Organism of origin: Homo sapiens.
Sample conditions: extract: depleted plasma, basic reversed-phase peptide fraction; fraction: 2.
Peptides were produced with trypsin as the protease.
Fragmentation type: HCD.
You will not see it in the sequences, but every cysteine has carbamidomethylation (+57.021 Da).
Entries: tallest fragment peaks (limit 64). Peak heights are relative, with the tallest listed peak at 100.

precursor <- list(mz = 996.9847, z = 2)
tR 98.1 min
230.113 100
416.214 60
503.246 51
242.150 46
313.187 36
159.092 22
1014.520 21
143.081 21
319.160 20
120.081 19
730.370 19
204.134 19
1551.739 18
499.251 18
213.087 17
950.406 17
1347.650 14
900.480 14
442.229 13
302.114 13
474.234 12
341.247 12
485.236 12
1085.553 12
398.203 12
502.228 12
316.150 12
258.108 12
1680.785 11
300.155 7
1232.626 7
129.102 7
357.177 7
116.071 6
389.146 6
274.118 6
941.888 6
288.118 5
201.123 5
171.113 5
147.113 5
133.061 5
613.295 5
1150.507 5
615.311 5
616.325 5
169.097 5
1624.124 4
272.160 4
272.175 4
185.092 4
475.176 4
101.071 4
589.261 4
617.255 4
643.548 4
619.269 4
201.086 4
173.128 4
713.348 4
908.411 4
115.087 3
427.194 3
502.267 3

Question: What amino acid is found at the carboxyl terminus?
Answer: That is lysine (K).

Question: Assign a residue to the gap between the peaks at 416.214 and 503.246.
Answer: A gap of 87.032 fits serine (S), residue mass 87.032.

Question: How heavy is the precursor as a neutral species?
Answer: By the relation M = (m/z − 1.00728) × 2, M is 1991.955 Da.

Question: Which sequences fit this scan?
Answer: (carb)-VVAEGFDFANGINISPDGK
Confidence in the match: 99%

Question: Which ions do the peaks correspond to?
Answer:
y1: 147.11
y2: 204.13
y3: 319.16
y4: 416.21
y5: 503.25
y6: 616.33
y7: 730.37
y9: 900.48
y10: 1014.52
y11: 1085.55
y12: 1232.63
y13: 1347.65
y15: 1551.74
y16: 1680.79
b1: 143.08
b2: 242.15
b3: 313.19
b4: 442.23
b5: 499.25
b8: 908.41
b11: 1150.51
y1-H2O: 129.10
y4-H2O: 398.20
y5-H2O: 485.24
y7-NH3: 713.35
a1: 115.09
int. VA: 171.11
int. IS-CO: 173.13
int. SP: 185.09
int. AE: 201.09
int. IS: 201.12
int. PD: 213.09
int. AEG: 258.11
int. VAE: 300.16
int. VAEG: 357.18
Imm-F: 120.08

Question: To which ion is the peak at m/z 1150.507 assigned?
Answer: The peak at m/z 1150.507 belongs to b11, i.e. the first 11 residues (VVAEGFDFANG), charge 1+.

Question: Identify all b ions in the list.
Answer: b1, b2, b3, b4, b5, b8 and b11.

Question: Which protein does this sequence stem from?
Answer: Serum paraoxonase/arylesterase 1 (PON1, P27169), residues 215 to 233.